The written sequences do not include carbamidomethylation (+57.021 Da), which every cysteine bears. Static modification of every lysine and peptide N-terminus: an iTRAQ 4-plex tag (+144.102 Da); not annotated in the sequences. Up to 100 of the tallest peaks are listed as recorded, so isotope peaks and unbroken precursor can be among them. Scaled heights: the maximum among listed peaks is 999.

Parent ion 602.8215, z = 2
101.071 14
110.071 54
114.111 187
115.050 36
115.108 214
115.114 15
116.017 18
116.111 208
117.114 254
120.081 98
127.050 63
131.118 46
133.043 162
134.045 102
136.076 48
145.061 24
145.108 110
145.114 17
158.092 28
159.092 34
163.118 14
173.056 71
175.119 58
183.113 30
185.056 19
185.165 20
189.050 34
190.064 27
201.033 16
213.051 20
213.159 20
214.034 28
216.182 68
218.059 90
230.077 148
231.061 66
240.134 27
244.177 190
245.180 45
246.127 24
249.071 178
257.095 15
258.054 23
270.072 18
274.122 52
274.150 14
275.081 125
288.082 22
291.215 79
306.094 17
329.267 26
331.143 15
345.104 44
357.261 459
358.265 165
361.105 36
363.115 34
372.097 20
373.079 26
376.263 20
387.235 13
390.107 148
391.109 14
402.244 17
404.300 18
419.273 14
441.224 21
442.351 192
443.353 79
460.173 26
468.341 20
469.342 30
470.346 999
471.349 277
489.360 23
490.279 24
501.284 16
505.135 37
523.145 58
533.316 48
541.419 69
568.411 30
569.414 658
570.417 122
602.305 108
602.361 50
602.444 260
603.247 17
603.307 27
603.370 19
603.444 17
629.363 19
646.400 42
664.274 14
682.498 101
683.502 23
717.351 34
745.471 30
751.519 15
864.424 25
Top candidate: VLLVLCGGDD [secure, 99%]
Modified residues: only the fixed ones
Formula: C49[13C]3H89N12[15N]O17S
Theoretical neutral mass: 1203.6291 Da
Error: -0.5 ppm
Explained intensity: 75%
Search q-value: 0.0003
Protein: Annexin A4 (Anxa4, P97429)
Position in protein: 310-319
Order not fixed by the main ion series: none
Ion assignments: 249.071 y2; 306.094 y3; 363.115 y4; 523.145 y5; 244.177 b1; 357.261 b2; 470.346 b3; 569.414 b4; 682.498 b5; 231.061 y2-H2O; 288.082 y3-H2O; 345.104 y4-H2O; 505.135 y5-H2O; 216.182 a1; 329.267 a2; 442.351 a3; 541.419 a4; 115.050 int. GG; 145.061 int. GD-CO; 173.056 int. GD; 185.165 int. LV-CO; 190.064 int. CG-CO; 213.159 int. LV; 218.059 int. CG; 230.077 int. GGD; 246.127 int. LC-CO; 274.122 int. LC; 275.081 int. CGG; 331.143 int. LCG; 390.107 int. CGGD; 133.043 imm(C(cam)); 145.108 cleaved tag; 114.111 reporter ion; 115.108 reporter ion; 115.114 reporter ion; 116.111 reporter ion; 117.114 reporter ion; 245.180 b1 13C; 358.265 b2 13C; 391.109 int. CGGD 13C; 443.353 a3 13C; 471.349 b3 13C; 570.417 b4 13C; 683.502 b5 13C

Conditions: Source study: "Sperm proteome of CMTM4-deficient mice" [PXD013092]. Organism(s): Mus musculus. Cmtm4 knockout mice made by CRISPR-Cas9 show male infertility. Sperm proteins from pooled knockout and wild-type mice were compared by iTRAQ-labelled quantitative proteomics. Conditions of this sample: material: sperm; itraq mix: Cmtm4 knockout and wild type. The protein sample was treated with trypsin for digestion. Tandem mass spectra were obtained on Q Exactive.